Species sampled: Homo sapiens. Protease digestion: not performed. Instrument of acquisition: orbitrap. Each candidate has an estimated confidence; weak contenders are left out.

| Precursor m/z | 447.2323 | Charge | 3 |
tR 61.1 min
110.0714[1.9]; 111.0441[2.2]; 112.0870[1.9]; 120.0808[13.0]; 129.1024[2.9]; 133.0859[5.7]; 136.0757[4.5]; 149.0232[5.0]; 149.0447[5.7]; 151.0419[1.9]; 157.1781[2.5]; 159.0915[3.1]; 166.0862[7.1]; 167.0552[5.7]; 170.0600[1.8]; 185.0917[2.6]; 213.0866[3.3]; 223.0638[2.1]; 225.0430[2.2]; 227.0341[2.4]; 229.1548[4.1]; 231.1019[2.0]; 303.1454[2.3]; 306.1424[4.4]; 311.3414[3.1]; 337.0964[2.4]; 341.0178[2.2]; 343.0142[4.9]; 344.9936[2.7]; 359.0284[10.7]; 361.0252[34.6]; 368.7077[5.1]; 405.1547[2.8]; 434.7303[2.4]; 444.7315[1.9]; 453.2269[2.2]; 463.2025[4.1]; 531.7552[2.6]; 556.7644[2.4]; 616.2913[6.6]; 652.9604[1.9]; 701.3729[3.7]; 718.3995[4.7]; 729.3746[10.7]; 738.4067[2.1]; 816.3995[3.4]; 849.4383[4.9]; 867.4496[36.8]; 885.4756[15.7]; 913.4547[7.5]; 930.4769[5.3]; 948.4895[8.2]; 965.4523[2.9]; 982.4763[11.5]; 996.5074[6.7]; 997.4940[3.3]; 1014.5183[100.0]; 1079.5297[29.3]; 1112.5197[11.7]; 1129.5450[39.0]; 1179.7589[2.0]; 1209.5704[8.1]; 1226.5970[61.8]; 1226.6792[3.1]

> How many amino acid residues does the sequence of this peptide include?
Its length is 10 residues.

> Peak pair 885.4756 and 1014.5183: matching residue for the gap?
Delta = 129.0427; match: glutamate (E) (residue mass 129.0426).

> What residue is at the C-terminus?
The residue is phenylalanine (F).

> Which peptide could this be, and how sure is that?
#1 IPDERLYRMF: 0.99

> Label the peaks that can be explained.
R-NH3 immonium (112.0870); F immonium (120.0808); Y immonium (136.0757); y1 (166.0862); internal-PD-CO (185.0917); internal-PD (213.0866); y6-NH3 2+ (434.7303); y3 (453.2269); y8-NH3 2+ (556.7644); y4 (616.2913); y5 (729.3746); y6 (885.4756); y7-H2O (996.5074); y7-NH3 (997.4940); y7 (1014.5183); y8-NH3 (1112.5197); y8 (1129.5450); y9-NH3 (1209.5704); y9 (1226.5970)

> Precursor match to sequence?
m/z (calc) = 447.2324; error = -0.3 ppm.

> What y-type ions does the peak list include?
y1, y3, y4, y5, y6, y7, y8 and y9.